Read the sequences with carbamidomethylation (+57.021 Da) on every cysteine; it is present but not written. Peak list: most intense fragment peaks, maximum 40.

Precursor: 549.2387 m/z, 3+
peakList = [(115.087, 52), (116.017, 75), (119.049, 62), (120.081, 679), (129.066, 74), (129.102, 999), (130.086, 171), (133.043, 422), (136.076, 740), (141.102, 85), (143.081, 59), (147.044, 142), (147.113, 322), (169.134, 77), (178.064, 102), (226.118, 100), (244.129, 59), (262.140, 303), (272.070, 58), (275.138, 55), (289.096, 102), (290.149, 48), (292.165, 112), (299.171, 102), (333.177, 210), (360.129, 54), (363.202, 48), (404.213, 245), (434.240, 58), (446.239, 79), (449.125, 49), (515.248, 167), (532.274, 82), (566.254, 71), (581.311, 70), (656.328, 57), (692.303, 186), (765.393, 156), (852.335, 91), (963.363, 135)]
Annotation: none
Shortlist: none found
Measured neutral mass: 1644.694 Da

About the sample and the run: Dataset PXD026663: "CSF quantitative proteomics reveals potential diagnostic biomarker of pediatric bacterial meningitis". Organism: Homo sapiens. Experimental condition: material: cerebrospinal fluid. Enzymatic digestion was performed using trypsin. Acquisition was done on Q Exactive. The software merged each recognised isotope cluster into one peak at charge 1.